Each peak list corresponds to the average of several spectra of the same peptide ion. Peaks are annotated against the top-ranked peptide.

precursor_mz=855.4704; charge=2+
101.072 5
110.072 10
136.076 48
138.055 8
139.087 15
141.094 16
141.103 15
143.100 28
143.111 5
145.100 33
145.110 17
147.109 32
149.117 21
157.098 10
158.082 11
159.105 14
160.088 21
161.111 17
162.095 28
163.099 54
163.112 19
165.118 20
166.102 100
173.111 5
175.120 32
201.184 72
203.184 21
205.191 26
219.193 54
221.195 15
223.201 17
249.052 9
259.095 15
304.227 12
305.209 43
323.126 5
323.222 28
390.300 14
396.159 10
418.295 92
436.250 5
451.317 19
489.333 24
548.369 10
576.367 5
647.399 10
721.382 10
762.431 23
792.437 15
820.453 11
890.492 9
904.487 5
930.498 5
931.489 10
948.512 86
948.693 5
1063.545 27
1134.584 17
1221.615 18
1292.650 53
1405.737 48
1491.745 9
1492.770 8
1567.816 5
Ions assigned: 175.120 y1, 721.382 y7, 820.453 y8, 948.512 y9, 1063.545 y10, 1134.584 y11, 1221.615 y12, 1292.650 y13, 418.295 b1, 489.333 b2, 576.367 b3, 647.399 b4, 762.431 b5, 890.492 b6, 930.498 y9-H2O, 931.489 y9-NH3, 390.300 a1, 548.369 a3, 101.072 Q immonium, 305.209 cleaved tag
Candidate: [iTRAQ8plex]-IASAN[Deamidated]QVTTGVTSR
Confidence: almost certain, 99%
Modified residues: an iTRAQ 8-plex tag on the N-terminus and deamidation on N5
Formula: C64[13C]7H124N21[15N]O26
Backbone bonds with an ion: 8 of 13
Protein: LPS-assembly protein LptD (lptD, P31554)
Organism: Escherichia coli
Order not shown by the fragments: T8-S13

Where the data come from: Sample species: Escherichia coli. Fragmentation technique: HCD.